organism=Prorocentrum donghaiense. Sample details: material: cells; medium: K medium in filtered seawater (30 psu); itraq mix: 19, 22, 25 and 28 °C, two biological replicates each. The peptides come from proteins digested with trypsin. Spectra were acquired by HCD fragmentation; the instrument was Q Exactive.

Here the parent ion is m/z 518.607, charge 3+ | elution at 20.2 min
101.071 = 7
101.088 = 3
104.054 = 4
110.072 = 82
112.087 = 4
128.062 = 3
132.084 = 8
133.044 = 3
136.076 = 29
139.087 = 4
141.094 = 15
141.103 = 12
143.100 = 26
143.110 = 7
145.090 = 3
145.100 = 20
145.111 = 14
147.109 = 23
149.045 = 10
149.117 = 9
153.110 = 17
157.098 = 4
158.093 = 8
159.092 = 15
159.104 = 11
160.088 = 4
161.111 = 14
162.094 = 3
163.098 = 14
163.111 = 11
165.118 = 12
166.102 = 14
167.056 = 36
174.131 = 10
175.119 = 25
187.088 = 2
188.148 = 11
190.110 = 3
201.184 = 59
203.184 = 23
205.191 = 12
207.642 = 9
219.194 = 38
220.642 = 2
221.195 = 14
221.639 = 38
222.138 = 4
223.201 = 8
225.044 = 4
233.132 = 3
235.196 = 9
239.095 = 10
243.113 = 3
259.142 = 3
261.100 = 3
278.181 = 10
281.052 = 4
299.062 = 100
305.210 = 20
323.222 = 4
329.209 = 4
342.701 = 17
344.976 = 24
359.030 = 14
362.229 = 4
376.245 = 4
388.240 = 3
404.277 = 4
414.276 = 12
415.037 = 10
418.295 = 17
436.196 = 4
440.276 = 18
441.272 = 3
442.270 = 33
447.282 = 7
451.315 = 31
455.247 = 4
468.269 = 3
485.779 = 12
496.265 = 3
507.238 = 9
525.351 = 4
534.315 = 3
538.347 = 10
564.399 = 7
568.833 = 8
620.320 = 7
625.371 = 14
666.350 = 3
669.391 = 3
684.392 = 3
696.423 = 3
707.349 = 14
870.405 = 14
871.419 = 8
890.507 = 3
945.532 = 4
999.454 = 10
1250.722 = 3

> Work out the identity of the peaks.
  175.119 y1
  436.196 y3
  507.238 y4
  620.320 y5
  707.349 y6
  870.405 y7
  999.454 y8
  442.270 b1
  221.639 b1++
  278.181 b2++
  684.392 b3
  342.701 b3++
  158.093 y1-NH3
  259.142 y2-NH3
  414.276 a1
  110.072 imm. H
  112.087 imm. R-NH3
  133.044 imm. C(cam)
  136.076 imm. Y
  305.210 cleaved tag

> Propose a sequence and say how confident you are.
[iTRAQ8plex]-HLEYSLAC[Carbamidomethyl]TR
Probability: 99%

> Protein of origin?
Alpha-1,4 glucan phosphorylase (PCOR1329_LOCUS20764, A0ABN9RHF7, Prorocentrum cordatum), residues 56 to 65 (other genes whose proteins hold it: 1).

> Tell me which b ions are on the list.
b1, b2 and b3.

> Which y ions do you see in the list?
y1, y3, y4, y5, y6, y7 and y8.